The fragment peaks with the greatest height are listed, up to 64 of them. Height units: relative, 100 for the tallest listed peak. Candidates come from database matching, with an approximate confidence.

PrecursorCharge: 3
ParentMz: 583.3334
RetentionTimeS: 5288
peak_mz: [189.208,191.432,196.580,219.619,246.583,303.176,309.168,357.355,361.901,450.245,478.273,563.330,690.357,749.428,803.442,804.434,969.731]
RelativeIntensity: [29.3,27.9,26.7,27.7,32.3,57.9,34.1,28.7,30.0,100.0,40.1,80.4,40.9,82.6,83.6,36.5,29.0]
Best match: IGGLHPDIPVSVIFGAR
Certainty: 90%
Elemental formula: C81H130N22O21 | Mass error: +0.2 ppm | Explained intensity: 62% | Protein's organism: Mus musculus
Peak annotations: 303.176 is y3 | 450.245 is y4 | 563.330 is y5 | 749.428 is y7 | 478.273 is b5 | 690.357 is b7 | 803.442 is b8

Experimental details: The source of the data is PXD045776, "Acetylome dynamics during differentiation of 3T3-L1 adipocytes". The material is from Mus musculus. Conditions of this sample: strain: 3T3-L1; material: differentiating adipocyte cells; extract: acetyl-lysine peptide immunoaffinity enrichment. The proteins were cleaved with trypsin. The spectra were recorded on Q Exactive HF.